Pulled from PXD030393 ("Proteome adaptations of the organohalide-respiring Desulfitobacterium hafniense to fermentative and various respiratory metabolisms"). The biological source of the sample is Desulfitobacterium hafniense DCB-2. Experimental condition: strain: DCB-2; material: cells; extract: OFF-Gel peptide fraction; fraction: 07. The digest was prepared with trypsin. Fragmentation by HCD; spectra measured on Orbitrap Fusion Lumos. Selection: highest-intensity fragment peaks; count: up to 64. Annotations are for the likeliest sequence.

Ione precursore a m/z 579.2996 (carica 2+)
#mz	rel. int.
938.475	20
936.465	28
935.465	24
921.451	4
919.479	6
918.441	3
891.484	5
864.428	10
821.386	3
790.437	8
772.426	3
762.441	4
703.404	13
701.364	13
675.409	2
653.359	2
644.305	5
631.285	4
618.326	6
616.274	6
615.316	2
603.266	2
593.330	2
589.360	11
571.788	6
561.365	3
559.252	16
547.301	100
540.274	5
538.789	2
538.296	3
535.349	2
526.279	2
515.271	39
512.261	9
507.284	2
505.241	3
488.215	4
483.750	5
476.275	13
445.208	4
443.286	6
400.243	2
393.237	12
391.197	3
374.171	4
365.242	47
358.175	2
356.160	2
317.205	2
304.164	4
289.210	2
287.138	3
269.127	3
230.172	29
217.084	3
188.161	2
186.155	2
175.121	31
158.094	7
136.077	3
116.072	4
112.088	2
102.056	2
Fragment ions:
547.301	p-CH4SO++
365.242	a1+
175.121	y1+
230.172	intact tag
703.404	b4-CH4SO+
476.275	b2-CH4SO+
701.364	y6-CH4SO+
393.237	b1+
589.360	b3-CH4SO+
790.437	b5-CH4SO+
158.094	y1-NH3+
618.326	y5+
919.479	b6-CH4SO+
540.274	b2+
374.171	y3-NH3+
488.215	y4-NH3+
304.164	y2+
505.241	y4+
136.077	Y immonium
287.138	y2-NH3+
391.197	y3+
112.088	R-NH3 immonium
102.056	E immonium
653.359	b3+
Likeliest peptide: (+229.16)-YM(+15.99)LNSER (99%)
PTMs: a TMT 6/10/11-plex tag on the N-terminus and oxidation on M2; Molecular formula: C46[13C]4H81N12[15N]O16S; Theoretical neutral mass: 1156.5749 Da; Bonds covered: 6 of 6; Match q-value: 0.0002; Stretches of unproven order: none